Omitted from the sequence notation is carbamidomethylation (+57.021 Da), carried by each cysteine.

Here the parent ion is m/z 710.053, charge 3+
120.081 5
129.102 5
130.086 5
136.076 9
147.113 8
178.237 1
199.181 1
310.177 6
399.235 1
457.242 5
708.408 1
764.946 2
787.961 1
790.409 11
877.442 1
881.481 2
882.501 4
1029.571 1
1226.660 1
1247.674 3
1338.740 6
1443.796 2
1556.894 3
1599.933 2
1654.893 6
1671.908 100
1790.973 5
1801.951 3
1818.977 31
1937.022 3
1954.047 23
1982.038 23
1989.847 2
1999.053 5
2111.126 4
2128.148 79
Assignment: RLEIYDSLTRPVIDFYK - 99%
PTMs: none
Calculated monoisotopic mass: 2127.1364 Da
Share of listed intensity explained: 93%
Cleavages seen: 9 of 16
Protein match: GTP:AMP phosphotransferase, mitochondrial (LOC113492761, A0A7E5VD64)
Location: 172-188
Precursor neutral mass: 2127.137 Da
Identified fragments:
120.081,imm F
129.102,y1-H2O+
130.086,y1-NH3+
136.076,imm Y
147.113,y1+
310.177,y2+
399.235,b3+
457.242,y3+
790.409,b6+
877.442,b7+
881.481,y7+
1247.674,b10+
1338.740,y11+
1443.796,b12+
1556.894,b13+
1654.893,b14-NH3+
1671.908,b14+
1790.973,a15+
1801.951,b15-NH3+
1818.977,b15+
1954.047,y16-H2O+
1982.038,b16+
2128.148,parent+

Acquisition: Organisms in this study: Spodoptera frugiperda and Trichoplusia ni. Recorded for this sample: strain: High Five; material: cells; extract: tryptic peptides, high pH reversed-phase prefractionated; method: MaxQuant Andromeda peak list, HCD FTMS. The protease used was trypsin. Processing: isotope clusters collapsed and converted to charge 1; other peaks left as measured.